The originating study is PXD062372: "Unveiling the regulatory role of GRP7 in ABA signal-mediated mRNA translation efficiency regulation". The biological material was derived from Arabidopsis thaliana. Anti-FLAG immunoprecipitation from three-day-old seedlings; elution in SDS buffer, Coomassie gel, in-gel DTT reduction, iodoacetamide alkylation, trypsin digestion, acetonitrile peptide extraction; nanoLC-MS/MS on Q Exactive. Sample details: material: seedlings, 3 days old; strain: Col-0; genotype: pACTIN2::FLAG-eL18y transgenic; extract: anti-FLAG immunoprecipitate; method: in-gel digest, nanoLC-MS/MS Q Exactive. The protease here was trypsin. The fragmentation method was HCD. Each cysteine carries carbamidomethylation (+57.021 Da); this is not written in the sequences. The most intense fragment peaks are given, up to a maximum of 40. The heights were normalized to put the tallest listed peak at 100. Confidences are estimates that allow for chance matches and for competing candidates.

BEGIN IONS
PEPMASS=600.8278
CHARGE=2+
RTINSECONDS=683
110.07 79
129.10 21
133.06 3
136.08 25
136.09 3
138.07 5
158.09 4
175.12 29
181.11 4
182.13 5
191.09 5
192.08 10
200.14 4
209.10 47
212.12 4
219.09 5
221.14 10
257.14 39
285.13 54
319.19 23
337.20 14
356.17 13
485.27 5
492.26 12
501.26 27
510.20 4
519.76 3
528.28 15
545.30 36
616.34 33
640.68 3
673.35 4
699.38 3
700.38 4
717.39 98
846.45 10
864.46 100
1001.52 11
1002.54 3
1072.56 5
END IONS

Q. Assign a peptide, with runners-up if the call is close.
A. KAHFTAPSSVR
Estimated confidence: 99%

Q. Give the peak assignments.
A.
- 175.12: y(1)
- 545.30: y(5)
- 616.34: y(6)
- 717.39: y(7)
- 864.46: y(8)
- 1001.52: y(9)
- 501.26: y(9)²⁺
- 1072.56: y(10)
- 200.14: b(2)
- 337.20: b(3)
- 158.09: y(1)-NH3
- 528.28: y(5)-NH3
- 699.38: y(7)-H2O
- 846.45: y(8)-H2O
- 492.26: y(9)-H2O²⁺
- 182.13: b(2)-H2O
- 319.19: b(3)-H2O
- 181.11: internal-AH-CO
- 209.10: internal-AH
- 257.14: internal-HF-CO
- 285.13: internal-HF
- 356.17: internal-AHF
- 110.07: Imm-H

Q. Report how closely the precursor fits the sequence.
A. Expected m/z 600.8278; deviation 0.0 ppm.